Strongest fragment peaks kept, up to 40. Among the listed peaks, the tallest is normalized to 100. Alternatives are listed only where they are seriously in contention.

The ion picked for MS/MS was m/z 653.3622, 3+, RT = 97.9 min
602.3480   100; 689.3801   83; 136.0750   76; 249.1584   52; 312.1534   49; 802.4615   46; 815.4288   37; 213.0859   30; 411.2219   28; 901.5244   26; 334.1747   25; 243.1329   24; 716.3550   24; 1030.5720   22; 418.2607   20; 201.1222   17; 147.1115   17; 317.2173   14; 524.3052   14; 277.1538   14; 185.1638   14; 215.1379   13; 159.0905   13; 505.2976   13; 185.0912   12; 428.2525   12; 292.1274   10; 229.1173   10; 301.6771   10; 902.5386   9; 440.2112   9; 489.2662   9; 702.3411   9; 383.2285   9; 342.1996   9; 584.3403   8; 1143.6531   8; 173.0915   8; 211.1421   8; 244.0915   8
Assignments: 147.1115 y1 +K, 317.2173 y3 +GL, 418.2607 y4 +T, 505.2976 y5 +S, 602.3480 y6 +P, 301.6771 y6^2, 689.3801 y7 +S, 802.4615 y8 +L, 901.5244 y9 +V, 1030.5720 y10 +E, 1143.6531 y11 +I, 277.1538 b2 +IY, 334.1747 b3 +G, 716.3550 b7, 815.4288 b8 +V, 201.1222 y4-NH3^2, 584.3403 y6-H2O, 249.1584 a2, 185.0912 internal SP, 213.0859 internal PD, 215.1379 internal IE-CO, 229.1173 internal EV, 243.1329 internal IE, 292.1274 internal YGA, 312.1534 internal PDV, 342.1996 internal VIE, 411.2219 internal PDVV, 524.3052 internal PDVVI, 136.0750 Imm-Y
Possible identities:
#1 IYGAPDVVIEVLSPSTGLK, probability 0.99
PTMs: none
Monoisotopic mass: 1957.0772 Da
Error: -6.3 ppm
Explained intensity: 88%
Taxon: Nitrospira moscoviensis
Neutral mass: 1957.065 Da
Order not fixed by the main ion series: I1-Y2, A4-V7, G17-L18

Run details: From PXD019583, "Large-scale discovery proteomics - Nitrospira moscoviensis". The sample originates from Nitrospira moscoviensis. Sample details: run type: fraction series; strain: M-1; genome: NZ_CP011801.1; material: cells; medium: NOB mineral salts medium with nitrite; setting: membrane bioreactor, steady state; extract: soluble protein fraction, high pH reversed-phase fractionated; fraction: high pH fraction 6. Protease used: trypsin. Data acquired on Q Exactive.